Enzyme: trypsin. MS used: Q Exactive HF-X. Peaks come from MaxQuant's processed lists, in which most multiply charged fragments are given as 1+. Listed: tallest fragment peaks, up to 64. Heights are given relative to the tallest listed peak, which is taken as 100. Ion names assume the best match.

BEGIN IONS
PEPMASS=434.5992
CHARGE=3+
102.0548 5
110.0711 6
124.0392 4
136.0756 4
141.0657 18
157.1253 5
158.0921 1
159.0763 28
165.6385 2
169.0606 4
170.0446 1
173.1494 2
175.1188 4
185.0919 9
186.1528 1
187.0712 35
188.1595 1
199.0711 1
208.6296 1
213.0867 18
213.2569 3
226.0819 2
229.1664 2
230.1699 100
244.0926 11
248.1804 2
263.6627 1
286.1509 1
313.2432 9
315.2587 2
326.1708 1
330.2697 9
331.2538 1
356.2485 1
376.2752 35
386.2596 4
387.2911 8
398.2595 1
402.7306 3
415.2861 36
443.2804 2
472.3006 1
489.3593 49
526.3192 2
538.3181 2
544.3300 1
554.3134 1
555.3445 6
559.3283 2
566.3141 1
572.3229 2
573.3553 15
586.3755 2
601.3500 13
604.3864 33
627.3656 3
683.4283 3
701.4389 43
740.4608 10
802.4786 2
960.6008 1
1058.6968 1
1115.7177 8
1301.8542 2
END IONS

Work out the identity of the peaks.
376.2752: y1 +K(+229.16) | 489.3593: y2 +L | 604.3864: y3 +D | 701.4389: y4 +P | 1058.6968: y5 +K(+229.16) | 1115.7177: y6 +G | 187.0712: b2 +GE | 244.0926: b3 +G | 601.3500: b4 +K(+229.16) | 586.3755: y3-H2O | 683.4283: y4-H2O | 169.0606: b2-H2O | 226.0819: b3-H2O | 159.0763: a2 | 573.3553: a4 | 185.0919: int. PD-CO | 213.0867: int. PD | 326.1708: int. PDL | 387.2911: int. GK(+229.16)-CO | 415.2861: int. GK(+229.16) | 526.3192: int. EGK(+229.16)-H2O | 544.3300: int. EGK(+229.16) | 627.3656: int. GK(+229.16)PD | 102.0548: imm(E) | 230.1699: cleaved tag

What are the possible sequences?
  GEGK(+229.16)PDLK(+229.16), 0.99